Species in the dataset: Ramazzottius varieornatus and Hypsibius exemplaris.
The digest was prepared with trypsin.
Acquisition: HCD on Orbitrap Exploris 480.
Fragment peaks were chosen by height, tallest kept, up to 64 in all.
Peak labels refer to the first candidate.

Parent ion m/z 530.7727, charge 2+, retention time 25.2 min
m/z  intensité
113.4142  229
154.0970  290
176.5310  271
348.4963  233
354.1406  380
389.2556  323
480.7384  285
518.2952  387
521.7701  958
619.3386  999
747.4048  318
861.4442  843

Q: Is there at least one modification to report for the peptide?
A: No, none.

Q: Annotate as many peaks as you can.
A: y3 = 389.2556, y4 = 518.2952, y5 = 619.3386, y7 = 747.4048, y8 = 861.4442, b4-17 = 354.1406, precursor-18^2 = 521.7701

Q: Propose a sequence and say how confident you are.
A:
1. QANGATEITR: 99%

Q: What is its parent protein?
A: Uncharacterized protein (BV898_02496, A0A1W0X8B2, Hypsibius exemplaris), residues 67 to 76.

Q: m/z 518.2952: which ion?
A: m/z 518.2952, ion y4, the last 4 residues (EITR), charge 1+.

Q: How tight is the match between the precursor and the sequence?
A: theoretical_mz=530.7727; error=0.0 ppm.